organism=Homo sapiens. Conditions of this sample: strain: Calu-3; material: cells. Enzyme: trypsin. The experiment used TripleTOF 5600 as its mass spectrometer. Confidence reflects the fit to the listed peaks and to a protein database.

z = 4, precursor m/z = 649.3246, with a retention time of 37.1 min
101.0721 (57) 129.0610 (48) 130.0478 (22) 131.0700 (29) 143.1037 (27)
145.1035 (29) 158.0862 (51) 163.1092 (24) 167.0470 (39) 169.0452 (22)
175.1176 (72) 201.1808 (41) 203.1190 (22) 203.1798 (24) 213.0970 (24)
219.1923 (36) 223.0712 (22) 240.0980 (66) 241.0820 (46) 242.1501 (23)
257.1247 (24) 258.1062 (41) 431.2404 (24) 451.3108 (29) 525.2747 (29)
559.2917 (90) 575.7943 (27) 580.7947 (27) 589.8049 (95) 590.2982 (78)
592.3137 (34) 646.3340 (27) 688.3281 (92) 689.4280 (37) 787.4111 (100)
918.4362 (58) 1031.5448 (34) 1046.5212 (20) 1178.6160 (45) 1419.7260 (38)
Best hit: [iTRAQ8plex]-RLDGESSELQEQMVEQQQR - high, 99%
Chemical formula: C98[13C]7H176N33[15N]O40S | Mass error: -0.6 ppm | Protein: Myosin-14 (MYH14, Q7Z406) | Organism: Homo sapiens | Precursor neutral mass: 2593.269 Da | Order taken from the database: R1-D3, G4-S7
Fragment matches: y(1) 175.12, int. QE-H2O 240.10, int. LQ 242.15, int. QQ 257.12, int. QE 258.11, y(3) 431.24, b(7)^2 525.27, y(4) 559.29, b(8)-H2O^2 580.79, b(8)^2 589.80, b(9)^2 646.33, y(5) 688.33, b(3) 689.43, y(6) 787.41, y(7) 918.44, b(7)-H2O 1031.54, y(8) 1046.52, b(8) 1178.62, b(10) 1419.73